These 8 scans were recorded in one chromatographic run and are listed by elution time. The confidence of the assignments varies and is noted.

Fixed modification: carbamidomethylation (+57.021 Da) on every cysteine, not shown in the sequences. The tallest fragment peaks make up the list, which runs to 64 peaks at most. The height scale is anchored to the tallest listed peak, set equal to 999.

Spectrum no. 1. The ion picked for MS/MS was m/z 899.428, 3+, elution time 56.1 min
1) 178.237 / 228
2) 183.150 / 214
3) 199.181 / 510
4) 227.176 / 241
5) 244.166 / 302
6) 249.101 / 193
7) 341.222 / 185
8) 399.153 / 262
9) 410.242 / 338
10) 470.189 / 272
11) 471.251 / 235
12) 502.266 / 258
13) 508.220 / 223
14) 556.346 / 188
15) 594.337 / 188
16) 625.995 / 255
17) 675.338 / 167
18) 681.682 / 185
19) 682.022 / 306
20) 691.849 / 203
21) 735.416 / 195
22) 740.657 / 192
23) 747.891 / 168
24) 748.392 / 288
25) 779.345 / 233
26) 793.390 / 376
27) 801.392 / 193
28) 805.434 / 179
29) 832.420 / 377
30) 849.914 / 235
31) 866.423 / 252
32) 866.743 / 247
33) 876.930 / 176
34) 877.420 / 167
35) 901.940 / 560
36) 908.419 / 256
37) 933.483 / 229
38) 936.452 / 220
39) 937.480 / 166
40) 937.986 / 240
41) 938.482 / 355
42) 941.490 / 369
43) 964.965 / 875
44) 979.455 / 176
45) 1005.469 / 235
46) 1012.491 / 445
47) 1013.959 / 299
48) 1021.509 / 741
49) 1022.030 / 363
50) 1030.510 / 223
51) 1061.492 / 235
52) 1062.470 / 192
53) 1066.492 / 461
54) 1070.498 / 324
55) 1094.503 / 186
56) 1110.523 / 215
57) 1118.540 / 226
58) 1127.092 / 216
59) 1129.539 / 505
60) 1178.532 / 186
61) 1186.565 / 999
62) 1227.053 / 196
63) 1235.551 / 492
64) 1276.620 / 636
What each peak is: 502.266 (y4) | 793.390 (y6) | 908.419 (y7) | 979.455 (y8) | 1066.492 (y9) | 1276.620 (y11) | 901.940 (y16++) | 1013.959 (y18++) | 1070.498 (y19++) | 1178.532 (y21++) | 1235.551 (y22++) | 227.176 (b2) | 341.222 (b3) | 801.392 (y14-NH3++) | 936.452 (y17-H3PO4++) | 964.965 (y18-H3PO4++) | 1021.509 (y19-H3PO4++) | 1061.492 (y19-H2O++) | 1129.539 (y21-H3PO4++) | 1186.565 (y22-H3PO4++) | 1227.053 (y22-NH3++) | 410.242 (b4-H2O) | 199.181 (a2)
Shortlist:
1. LINSELGS(+79.97)PSRADPLSADYQPETR (98%)
Chemical formula: C111H179N32O44P; Share of listed intensity explained: 49%; Observed mass: 2695.262 Da

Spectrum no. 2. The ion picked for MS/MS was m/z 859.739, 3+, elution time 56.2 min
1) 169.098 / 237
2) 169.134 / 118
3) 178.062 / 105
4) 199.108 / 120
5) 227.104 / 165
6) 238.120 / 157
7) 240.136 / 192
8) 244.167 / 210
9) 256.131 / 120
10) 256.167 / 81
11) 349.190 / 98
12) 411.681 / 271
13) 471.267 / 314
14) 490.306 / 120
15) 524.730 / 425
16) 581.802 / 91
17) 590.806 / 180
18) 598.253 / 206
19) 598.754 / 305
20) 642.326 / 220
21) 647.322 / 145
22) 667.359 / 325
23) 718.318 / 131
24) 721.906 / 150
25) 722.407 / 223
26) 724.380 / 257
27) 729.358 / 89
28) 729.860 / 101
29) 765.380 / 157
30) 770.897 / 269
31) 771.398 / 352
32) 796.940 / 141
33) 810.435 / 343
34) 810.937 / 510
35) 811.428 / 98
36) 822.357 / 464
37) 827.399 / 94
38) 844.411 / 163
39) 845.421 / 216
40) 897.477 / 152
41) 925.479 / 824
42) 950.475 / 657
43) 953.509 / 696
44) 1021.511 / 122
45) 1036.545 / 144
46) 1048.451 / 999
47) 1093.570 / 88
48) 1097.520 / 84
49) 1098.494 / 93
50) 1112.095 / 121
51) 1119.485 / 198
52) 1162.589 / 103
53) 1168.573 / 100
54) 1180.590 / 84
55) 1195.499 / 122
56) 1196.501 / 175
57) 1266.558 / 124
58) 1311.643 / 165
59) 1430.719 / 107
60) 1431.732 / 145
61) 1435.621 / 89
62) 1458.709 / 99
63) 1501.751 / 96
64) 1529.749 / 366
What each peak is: 471.267 (y5) | 822.357 (y8) | 411.681 (y8++) | 1048.451 (y10) | 524.730 (y10++) | 1119.485 (y11) | 1266.558 (y12) | 642.326 (b6) | 729.358 (b7) | 925.479 (b9) | 1093.570 (b11) | 590.806 (b12++) | 1311.643 (b13) | 1458.709 (b14) | 729.860 (b14++) | 1529.749 (b15) | 765.380 (b15++) | 724.380 (y8-H3PO4) | 950.475 (y10-H3PO4) | 1021.511 (y11-H3PO4) | 1168.573 (y12-H3PO4) | 1162.589 (b12-H2O) | 581.802 (b12-H2O++) | 647.322 (b13-H2O++) | 1430.719 (a14) | 1501.751 (a15) | 169.098 (internal PA) | 199.108 (internal PE-CO) | 227.104 (internal PE) | 238.120 (internal PAS-H2O) | 256.131 (internal PAS) | 1431.732 (a14 iso1)
Shortlist:
1. SRSPVDSPVPASMFAPEPSS(+79.97)PGAAR (80%)
2. SRSPVDSPVPASMFAPEPS(+79.97)SPGAAR (10%)
Observed mass: 2576.195 Da

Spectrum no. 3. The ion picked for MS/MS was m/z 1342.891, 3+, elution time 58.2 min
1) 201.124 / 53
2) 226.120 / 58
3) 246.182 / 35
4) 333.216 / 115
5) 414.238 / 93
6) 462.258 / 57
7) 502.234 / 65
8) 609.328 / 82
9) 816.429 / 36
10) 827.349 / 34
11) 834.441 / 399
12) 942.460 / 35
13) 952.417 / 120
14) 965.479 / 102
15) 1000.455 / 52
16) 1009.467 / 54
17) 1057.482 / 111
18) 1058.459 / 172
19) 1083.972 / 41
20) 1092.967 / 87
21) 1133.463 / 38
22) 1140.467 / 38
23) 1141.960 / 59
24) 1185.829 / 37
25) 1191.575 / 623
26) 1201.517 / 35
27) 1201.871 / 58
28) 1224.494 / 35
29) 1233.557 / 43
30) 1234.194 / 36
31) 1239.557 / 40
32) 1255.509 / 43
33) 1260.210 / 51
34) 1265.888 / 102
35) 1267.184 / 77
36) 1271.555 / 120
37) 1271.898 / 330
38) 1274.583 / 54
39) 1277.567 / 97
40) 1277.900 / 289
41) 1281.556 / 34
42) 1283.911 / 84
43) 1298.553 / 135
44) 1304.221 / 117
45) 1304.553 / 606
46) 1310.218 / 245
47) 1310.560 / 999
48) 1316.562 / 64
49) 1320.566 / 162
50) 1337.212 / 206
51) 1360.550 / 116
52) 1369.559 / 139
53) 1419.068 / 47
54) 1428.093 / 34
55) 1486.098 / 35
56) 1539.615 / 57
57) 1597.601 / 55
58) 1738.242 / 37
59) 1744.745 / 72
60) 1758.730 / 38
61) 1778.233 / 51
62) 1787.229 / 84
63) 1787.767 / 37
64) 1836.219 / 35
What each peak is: 246.182 (y2) | 333.216 (y3) | 462.258 (y4) | 609.328 (y5) | 834.441 (y7) | 965.479 (y8) | 1191.575 (y10) | 952.417 (y16++) | 1058.459 (y18++) | 1141.960 (y19++) | 1304.553 (y35+++) | 414.238 (b4) | 942.460 (b9) | 1057.482 (b10) | 1744.745 (b17) | 1140.467 (b21++) | 816.429 (y7-H2O) | 1009.467 (y18-H3PO4++) | 1092.967 (y19-H3PO4++) | 1271.555 (y22-H3PO4++) | 1369.559 (b26-H3PO4++) | 201.124 (a2) | 1310.218 (precursor-H3PO4+++) | 1337.212 (precursor-NH3+++) | 226.120 (internal PQ) | 502.234 (internal PQFE) | 1310.560 (precursor-H3PO4+++ iso1)
Shortlist:
1. DLKGPSSQEDESGGLEDS(+79.97)PDRGACST(+79.97)PEMPQFESVK (65%)
2. DLKGPSSQEDESGGLEDS(+79.97)PDRGACS(+79.97)TPEMPQFESVK (20%)
Observed mass: 4025.651 Da

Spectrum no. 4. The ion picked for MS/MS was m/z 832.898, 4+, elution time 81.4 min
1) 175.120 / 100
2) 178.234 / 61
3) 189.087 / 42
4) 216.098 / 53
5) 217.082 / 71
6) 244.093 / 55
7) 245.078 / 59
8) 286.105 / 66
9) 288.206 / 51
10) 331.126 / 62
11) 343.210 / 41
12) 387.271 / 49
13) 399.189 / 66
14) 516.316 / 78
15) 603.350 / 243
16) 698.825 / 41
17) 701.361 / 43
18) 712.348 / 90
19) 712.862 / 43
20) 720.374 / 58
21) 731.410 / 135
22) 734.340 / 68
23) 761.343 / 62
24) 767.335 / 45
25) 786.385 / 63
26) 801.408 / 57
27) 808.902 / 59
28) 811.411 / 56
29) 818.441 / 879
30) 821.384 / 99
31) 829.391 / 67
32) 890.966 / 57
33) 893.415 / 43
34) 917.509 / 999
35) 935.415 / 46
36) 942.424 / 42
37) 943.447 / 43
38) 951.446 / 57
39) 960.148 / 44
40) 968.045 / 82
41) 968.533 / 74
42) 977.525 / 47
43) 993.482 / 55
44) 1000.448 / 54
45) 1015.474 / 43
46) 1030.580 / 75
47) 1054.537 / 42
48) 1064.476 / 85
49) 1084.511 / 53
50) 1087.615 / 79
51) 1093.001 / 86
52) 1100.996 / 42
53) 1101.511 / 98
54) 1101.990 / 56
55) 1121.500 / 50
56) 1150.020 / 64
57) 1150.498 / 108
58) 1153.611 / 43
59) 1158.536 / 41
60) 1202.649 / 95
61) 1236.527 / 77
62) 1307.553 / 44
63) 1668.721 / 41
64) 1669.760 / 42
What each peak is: 175.120 (y1) | 288.206 (y2) | 387.271 (y3) | 516.316 (y4) | 603.350 (y5) | 731.410 (y6) | 818.441 (y7) | 917.509 (y8) | 1030.580 (y9) | 1087.615 (y10) | 217.082 (b2) | 761.343 (b13++) | 942.424 (b16++) | 801.408 (y7-NH3) | 286.105 (b3-H3PO4) | 399.189 (b4-H3PO4) | 712.348 (b13-H3PO4++) | 1015.474 (b18-H3PO4++) | 1100.996 (b20-H3PO4++) | 189.087 (a2) | 216.098 (internal SQ) | 244.093 (internal QD) | 245.078 (internal DE) | 331.126 (internal SQD)
Shortlist:
1. SES(+79.97)LQQNLLHGYAFSQDENGIVSQSEVIR (80%)
2. S(+79.97)ESLQQNLLHGYAFSQDENGIVSQSEVIR (10%)
Observed mass: 3327.563 Da

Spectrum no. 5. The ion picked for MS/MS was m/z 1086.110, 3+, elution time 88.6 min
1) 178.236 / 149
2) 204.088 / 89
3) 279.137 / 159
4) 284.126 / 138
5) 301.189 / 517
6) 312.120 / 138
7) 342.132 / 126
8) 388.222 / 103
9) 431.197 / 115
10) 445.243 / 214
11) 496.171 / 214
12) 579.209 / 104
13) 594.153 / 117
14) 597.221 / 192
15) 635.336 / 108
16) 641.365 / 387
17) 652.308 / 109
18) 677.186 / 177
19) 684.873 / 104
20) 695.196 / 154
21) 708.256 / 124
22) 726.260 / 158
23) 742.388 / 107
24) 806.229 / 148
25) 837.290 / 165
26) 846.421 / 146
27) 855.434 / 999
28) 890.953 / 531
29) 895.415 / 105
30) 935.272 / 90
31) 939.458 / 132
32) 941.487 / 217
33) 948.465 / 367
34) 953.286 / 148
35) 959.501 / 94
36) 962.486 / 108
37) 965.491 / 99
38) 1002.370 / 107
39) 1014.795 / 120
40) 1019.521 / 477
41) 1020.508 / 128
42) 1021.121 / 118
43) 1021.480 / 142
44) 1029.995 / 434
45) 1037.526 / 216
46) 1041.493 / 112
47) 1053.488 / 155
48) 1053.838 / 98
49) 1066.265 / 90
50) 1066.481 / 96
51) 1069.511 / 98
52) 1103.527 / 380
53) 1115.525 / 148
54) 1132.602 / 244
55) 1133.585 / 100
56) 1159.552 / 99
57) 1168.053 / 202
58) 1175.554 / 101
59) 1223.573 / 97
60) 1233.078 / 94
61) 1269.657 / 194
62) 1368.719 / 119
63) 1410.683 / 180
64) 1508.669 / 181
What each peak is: 301.189 (y3) | 388.222 (y4) | 445.243 (y5) | 641.365 (y7) | 962.486 (y10) | 1019.521 (y11) | 1132.602 (y12) | 1269.657 (y13) | 635.336 (y13++) | 1368.719 (y14) | 684.873 (y14++) | 742.388 (y15++) | 855.434 (y17++) | 890.953 (y18++) | 948.465 (y19++) | 1029.995 (y20++) | 1103.527 (y21++) | 1168.053 (y22++) | 846.421 (y17-H2O++) | 939.458 (y19-H2O++) | 1021.480 (y20-NH3++) | 1159.552 (y22-NH3++) | 1223.573 (y23-H2O++) | 312.120 (b3-H3PO4) | 594.153 (b5-H3PO4) | 695.196 (b6-H3PO4) | 953.286 (b8-H3PO4) | 1053.838 (b17-H2O++) | 284.126 (internal DAP) | 342.132 (internal PED)
Shortlist:
1. (+42.01)-AS(+79.97)ES(+79.97)DTEEFYDAPEDVHLGTGYPVGSPGK (80%)
2. (+42.01)-AS(+79.97)ESDT(+79.97)EEFYDAPEDVHLGTGYPVGSPGK (15%)
3. (+42.01)-ASES(+79.97)DT(+79.97)EEFYDAPEDVHLGTGYPVGSPGK (5%)
Observed mass: 3255.308 Da

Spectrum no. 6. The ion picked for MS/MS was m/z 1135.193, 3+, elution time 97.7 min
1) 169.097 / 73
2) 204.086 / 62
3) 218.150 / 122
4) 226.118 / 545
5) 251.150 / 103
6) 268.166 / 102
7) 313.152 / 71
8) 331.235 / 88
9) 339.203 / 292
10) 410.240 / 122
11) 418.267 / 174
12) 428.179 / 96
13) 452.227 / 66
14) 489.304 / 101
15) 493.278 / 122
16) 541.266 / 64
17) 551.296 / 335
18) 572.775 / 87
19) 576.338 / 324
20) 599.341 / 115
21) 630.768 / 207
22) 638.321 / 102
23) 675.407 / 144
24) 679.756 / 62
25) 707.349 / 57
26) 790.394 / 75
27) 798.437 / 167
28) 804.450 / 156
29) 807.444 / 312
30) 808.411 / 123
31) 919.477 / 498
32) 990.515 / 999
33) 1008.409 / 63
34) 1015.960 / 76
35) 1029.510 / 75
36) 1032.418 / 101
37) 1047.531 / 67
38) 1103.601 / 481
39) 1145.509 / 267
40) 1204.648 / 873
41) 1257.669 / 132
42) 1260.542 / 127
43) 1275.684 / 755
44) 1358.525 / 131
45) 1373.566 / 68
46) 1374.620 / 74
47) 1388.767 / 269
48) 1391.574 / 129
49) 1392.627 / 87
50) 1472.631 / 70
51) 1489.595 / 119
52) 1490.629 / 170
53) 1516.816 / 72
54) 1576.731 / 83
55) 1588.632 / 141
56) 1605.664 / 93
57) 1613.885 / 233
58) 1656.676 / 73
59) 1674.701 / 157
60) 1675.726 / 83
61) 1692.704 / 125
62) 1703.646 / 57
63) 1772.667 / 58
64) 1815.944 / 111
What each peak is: 218.150 (y2) | 331.235 (y3) | 418.267 (y4) | 489.304 (y5) | 576.338 (y6) | 675.407 (y7) | 804.450 (y8) | 919.477 (y9) | 990.515 (y10) | 1103.601 (y11) | 1204.648 (y12) | 1275.684 (y13) | 1388.767 (y14) | 1516.816 (y15) | 1613.885 (y16) | 807.444 (y16++) | 1815.944 (y18) | 251.150 (b2) | 452.227 (b4) | 551.296 (b5) | 679.756 (b12++) | 1588.632 (b14) | 1703.646 (b15) | 1008.409 (b18++) | 1257.669 (y13-H2O) | 798.437 (y16-H2O++) | 1374.620 (y26-H2O++) | 707.349 (b7-H3PO4) | 1032.418 (b10-H3PO4) | 1145.509 (b11-H3PO4) | 1260.542 (b12-H3PO4) | 630.768 (b12-H3PO4++) | 1391.574 (b13-H3PO4) | 1490.629 (b14-H3PO4) | 1605.664 (b15-H3PO4) | 1692.704 (b16-H3PO4) | 1772.667 (b16-H2O) | 1015.960 (b19-H3PO4++) | 226.118 (internal PQ) | 313.152 (internal SPQ) | 339.203 (internal PQL) | 410.240 (internal PQLA) | 428.179 (internal DSPQ)
Shortlist:
1. HLSNVSS(+79.97)TGS(+79.97)IDMVDSPQLATLADEVSASLAK (55%)
2. HLSNVSST(+79.97)GS(+79.97)IDMVDSPQLATLADEVSASLAK (20%)
3. HLSNVS(+79.97)STGS(+79.97)IDMVDSPQLATLADEVSASLAK (10%)
4. HLSNVSS(+79.97)T(+79.97)GSIDMVDSPQLATLADEVSASLAK (10%)
Observed mass: 3402.557 Da

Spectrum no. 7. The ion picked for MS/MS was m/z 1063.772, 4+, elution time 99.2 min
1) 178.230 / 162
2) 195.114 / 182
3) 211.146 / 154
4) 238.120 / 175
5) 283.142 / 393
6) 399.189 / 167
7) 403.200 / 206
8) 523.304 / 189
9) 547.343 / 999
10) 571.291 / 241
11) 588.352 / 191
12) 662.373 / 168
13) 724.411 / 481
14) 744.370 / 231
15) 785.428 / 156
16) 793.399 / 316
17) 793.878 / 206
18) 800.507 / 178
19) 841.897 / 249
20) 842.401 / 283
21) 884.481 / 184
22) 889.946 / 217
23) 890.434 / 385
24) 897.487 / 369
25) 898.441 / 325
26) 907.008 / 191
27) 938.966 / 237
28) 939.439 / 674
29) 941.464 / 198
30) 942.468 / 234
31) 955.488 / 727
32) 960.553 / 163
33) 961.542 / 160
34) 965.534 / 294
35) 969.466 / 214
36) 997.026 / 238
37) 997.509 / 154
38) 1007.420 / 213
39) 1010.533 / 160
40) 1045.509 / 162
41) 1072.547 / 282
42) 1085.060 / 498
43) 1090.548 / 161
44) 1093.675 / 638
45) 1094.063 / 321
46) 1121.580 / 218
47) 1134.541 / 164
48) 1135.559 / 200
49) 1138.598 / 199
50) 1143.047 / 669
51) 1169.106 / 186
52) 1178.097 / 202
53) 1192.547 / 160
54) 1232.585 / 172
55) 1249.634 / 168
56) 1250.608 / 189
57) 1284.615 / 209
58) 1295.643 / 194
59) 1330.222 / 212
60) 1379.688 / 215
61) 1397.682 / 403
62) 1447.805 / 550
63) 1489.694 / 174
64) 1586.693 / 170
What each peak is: 588.352 (y6) | 800.507 (y8) | 1093.675 (y11) | 547.343 (y11++) | 1447.805 (y14) | 724.411 (y14++) | 955.488 (y18++) | 1143.047 (y21++) | 898.441 (b8) | 969.466 (b9) | 1284.615 (b12) | 1397.682 (b13) | 1094.063 (y21-H3PO4++) | 1134.541 (y21-NH3++) | 1178.097 (y23-H3PO4++) | 1135.559 (b11-H2O) | 1379.688 (b13-H2O) | 403.200 (internal PAFS) | 571.291 (internal PAFSPA)
Shortlist:
1. VECTPTPIAPSMLPAFSPAPPT(+79.97)PPTS(+79.97)PPCPPVVLSAAIAR (80%)
2. VECTPTPIAPSMLPAFS(+79.97)PAPPTPPTS(+79.97)PPCPPVVLSAAIAR (5%)
3. something unlisted (15%)
Observed mass: 4251.059 Da

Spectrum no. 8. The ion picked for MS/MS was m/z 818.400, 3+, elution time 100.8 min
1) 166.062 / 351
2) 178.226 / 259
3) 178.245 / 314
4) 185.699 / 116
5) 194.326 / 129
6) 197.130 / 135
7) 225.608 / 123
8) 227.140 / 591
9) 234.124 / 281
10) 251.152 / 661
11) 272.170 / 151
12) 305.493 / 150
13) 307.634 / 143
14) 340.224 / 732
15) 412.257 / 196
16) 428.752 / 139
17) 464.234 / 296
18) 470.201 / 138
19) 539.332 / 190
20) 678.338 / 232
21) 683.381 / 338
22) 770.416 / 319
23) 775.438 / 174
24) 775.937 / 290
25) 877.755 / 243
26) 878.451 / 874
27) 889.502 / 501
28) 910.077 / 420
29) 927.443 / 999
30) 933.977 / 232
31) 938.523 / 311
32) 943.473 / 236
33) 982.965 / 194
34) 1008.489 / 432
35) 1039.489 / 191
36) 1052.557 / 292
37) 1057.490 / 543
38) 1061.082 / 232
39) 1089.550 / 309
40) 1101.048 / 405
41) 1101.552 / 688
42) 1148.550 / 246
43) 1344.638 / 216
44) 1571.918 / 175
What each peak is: 464.234 (y3) | 678.338 (y5) | 1089.550 (y9) | 927.443 (y15++) | 1057.490 (y17++) | 227.140 (b2) | 340.224 (b3) | 1344.638 (y11-H3PO4) | 878.451 (y15-H3PO4++) | 982.965 (y16-H2O++) | 1008.489 (y17-H3PO4++) | 412.257 (internal PVSK)
Shortlist:
1. (+42.01)-ALIMEPVSKWS(+79.97)PSQVVDWMK (80%)
2. something unlisted (20%)
Observed mass: 2452.178 Da

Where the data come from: The sample was taken from Mus musculus. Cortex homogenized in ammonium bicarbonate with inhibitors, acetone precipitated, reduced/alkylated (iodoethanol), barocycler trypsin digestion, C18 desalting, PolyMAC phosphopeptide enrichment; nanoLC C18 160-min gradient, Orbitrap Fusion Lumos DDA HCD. Sample conditions: strain: C57; material: sensorimotor cortex homogenate; treatment: alpha-synuclein preformed fibrils; time: 3 months post-injection; extract: phosphopeptide enrichment (PolyMAC). Protein cleavage by trypsin. Precursors were fragmented using HCD; instrument: Orbitrap Fusion Lumos.